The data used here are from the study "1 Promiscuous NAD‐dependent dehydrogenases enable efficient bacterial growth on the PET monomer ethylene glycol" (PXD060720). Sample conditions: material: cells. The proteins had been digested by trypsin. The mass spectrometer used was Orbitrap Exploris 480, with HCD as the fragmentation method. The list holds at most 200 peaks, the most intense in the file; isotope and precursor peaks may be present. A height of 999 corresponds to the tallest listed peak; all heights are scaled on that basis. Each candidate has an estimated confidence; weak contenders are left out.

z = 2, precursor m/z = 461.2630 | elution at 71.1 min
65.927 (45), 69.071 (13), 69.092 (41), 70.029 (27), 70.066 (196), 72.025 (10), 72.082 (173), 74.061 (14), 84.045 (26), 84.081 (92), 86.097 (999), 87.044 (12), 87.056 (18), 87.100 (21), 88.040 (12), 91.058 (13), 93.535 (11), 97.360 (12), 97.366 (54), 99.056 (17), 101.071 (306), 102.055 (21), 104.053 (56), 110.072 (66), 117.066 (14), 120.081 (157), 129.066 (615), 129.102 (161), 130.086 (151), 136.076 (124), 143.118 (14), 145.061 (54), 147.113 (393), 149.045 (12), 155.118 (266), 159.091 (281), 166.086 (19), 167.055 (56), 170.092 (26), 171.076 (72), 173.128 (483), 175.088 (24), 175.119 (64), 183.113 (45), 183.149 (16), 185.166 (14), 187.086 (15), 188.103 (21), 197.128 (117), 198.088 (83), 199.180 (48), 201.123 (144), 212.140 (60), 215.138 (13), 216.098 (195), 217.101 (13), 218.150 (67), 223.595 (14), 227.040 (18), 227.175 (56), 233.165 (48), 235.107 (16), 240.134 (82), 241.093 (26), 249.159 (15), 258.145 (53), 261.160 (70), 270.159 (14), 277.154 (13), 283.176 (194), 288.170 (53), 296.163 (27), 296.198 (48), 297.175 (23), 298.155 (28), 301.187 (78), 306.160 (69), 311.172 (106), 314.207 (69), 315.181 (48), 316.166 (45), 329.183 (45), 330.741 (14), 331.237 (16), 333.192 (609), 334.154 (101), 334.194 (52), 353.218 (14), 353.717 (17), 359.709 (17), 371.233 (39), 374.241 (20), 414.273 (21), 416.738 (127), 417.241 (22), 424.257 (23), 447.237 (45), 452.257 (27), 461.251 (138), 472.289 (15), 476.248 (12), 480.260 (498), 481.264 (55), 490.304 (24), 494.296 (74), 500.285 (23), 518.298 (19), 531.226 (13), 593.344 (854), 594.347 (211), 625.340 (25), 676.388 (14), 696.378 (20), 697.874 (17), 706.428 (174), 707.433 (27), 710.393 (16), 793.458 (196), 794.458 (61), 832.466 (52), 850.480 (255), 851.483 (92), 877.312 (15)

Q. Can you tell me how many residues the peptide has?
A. Residues: 8.

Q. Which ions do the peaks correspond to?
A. 84.081 immonium K-NH3, 86.097 immonium L/I, 87.100 immonium L/I iso1, 101.071 a2, 117.066 GS-CO internal, 120.081 immonium F, 129.066 b2, 129.102 y1-H2O, 130.086 y1-NH3, 145.061 GS internal, 147.113 y1, 159.091 immonium W, 173.128 SI-CO internal, 183.113 SI-H2O internal, 188.103 a3, 198.088 b3-H2O, 199.180 IL-CO internal, 201.123 SI internal, 216.098 b3, 217.101 b3 iso1, 227.175 IL internal, 233.165 LF-CO internal, 240.134 GSI-H2O internal, 258.145 GSI internal, 261.160 LF internal, 296.198 SIL-H2O internal, 297.175 y4++, 301.187 a4, 306.160 FW-CO internal, 311.172 b4-H2O, 314.207 SIL internal, 315.181 y2-H2O, 316.166 y2-NH3, 329.183 b4, 333.192 y2, 334.154 FW internal, 334.194 y2 iso1, 353.717 y5++, 374.241 ILF internal, 416.738 y7-H2O++, 417.241 y7-H2O++ iso1, 424.257 b5-H2O, 447.237 LFW internal, 452.257 precursor-H2O++, 480.260 y3, 481.264 y3 iso1, 593.344 y4, 594.347 y4 iso1, 706.428 y5, 707.433 y5 iso1, 793.458 y6, 794.458 y6 iso1, 832.466 y7-H2O, 850.480 y7, 851.483 y7 iso1

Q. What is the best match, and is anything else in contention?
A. AGSILFWK (prob. 99%)

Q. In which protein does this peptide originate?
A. Multisubunit potassium/proton antiporter, PhaD subunit (Pden_0699, A1AZW7), residues 429 to 436.

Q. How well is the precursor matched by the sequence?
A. Compared with the calculated m/z (461.2633), the error amounts to -0.6 ppm.

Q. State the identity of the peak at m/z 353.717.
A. The ion y5++ accounts for m/z 353.717: the last 5 residues (ILFWK), charge 2+.

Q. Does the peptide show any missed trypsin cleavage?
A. No missed sites.